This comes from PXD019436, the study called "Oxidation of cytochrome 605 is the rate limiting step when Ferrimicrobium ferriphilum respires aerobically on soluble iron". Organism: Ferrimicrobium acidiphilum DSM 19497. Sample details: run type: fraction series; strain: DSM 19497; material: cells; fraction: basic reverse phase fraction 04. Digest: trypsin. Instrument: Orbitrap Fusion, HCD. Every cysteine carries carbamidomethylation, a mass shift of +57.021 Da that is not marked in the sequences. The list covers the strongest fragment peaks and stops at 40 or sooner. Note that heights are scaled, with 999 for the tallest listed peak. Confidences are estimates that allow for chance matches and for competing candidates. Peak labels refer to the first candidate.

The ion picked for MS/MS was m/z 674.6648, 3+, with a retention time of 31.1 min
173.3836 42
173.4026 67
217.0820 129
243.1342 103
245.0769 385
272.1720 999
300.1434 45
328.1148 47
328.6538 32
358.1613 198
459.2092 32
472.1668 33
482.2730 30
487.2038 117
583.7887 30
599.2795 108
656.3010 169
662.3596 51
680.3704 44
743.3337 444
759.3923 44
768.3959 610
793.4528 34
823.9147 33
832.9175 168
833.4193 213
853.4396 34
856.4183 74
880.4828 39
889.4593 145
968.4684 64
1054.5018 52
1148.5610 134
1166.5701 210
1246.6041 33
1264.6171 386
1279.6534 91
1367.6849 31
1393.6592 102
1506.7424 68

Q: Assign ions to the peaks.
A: y2 +PR 272.1720, y5 +PDD 599.2795, y5(2+) 300.1434, y6 +G 656.3010, y6(2+) 328.6538, y7 +S 743.3337, y8 +I 856.4183, y14(2+) 768.3959, y15(2+) +E 832.9175, y16(2+) +L 889.4593, b2 +DE 245.0769, b3 +L 358.1613, b4 +E 487.2038, b7 +PLR 853.4396, b8 +D 968.4684, b10 +PT 1166.5701, b10(2+) 583.7887, b11 +I 1279.6534, y14-H2O(2+) 759.3923, y15-H2O(2+) 823.9147, b10-H2O 1148.5610, a2 217.0820, a4 459.2092, internal EL 243.1342, internal PDD 328.1148, internal PLRD 482.2730, internal PLRDPT 680.3704, y15(2+) iso1 833.4193

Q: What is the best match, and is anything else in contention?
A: DELEPLRDPTISGPDDPR
How sure: 0.99

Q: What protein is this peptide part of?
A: Tail assembly chaperone (FEAC_09140, A0A0D8FY62), residues 33 to 50.